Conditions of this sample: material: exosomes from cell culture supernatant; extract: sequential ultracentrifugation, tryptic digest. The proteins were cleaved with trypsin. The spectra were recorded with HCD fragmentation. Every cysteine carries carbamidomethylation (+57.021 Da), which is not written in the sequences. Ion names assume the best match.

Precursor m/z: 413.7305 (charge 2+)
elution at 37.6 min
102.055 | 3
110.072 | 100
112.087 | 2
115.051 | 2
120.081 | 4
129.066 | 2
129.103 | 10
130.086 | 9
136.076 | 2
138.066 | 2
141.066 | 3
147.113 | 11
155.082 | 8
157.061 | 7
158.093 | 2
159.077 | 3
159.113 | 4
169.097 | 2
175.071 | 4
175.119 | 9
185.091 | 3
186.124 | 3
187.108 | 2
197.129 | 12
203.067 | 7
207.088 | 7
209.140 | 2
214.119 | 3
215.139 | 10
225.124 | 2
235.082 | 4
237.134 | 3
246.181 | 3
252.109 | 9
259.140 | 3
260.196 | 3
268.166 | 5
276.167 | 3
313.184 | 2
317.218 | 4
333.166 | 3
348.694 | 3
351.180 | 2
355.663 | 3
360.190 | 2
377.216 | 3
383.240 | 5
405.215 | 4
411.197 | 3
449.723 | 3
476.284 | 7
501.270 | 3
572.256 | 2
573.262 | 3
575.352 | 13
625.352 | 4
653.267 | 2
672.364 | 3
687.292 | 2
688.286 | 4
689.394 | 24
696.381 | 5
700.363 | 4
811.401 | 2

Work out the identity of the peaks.
110.072: imm(H) | 112.087: imm(R-NH3) | 158.093: y1-NH3 | 175.119: y1 | 186.124: internal-NV-CO | 214.119: internal-NV | 235.082: b2-NH3 | 252.109: b2 | 259.140: y2-NH3 | 276.167: y2 | 333.166: b3-H2O | 351.180: b3 | 360.190: y3-NH3 | 377.216: y3 | 405.215: parent-NH3 2+ | 476.284: y4 | 575.352: y5 | 672.364: y6-NH3 | 689.394: y6

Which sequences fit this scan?
  HNVVTTR (very high, 99%)

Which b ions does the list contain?
b2 and b3.

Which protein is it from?
Inter-alpha-trypsin inhibitor heavy chain H3 (Itih3, Q61704, Mus musculus), residues 60 to 66.

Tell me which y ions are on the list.
y1, y2, y3, y4, y5 and y6.